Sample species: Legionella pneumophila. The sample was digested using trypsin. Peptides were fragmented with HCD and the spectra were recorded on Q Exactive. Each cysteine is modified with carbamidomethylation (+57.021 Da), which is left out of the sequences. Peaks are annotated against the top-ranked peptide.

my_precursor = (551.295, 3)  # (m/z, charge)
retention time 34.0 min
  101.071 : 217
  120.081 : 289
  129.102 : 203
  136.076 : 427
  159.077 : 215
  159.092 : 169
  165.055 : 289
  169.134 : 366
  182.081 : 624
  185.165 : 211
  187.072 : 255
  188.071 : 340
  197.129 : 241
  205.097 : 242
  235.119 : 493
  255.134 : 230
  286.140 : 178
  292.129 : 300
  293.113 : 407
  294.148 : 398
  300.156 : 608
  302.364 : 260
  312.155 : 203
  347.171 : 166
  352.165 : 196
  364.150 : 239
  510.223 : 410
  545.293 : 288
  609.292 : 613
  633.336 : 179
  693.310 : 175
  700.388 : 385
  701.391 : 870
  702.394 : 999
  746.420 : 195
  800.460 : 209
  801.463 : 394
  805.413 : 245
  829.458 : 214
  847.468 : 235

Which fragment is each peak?
y1-H2O 129.102; b3 286.140; y2 294.148; y4 510.223; p-H2O(3+) 545.293; y5 609.292; b6 633.336; b7 746.420; y7 805.413; b8-H2O 829.458; b8 847.468

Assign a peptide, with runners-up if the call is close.
1) DGIPHLLTPVVTDM[Oxidation]K | 99%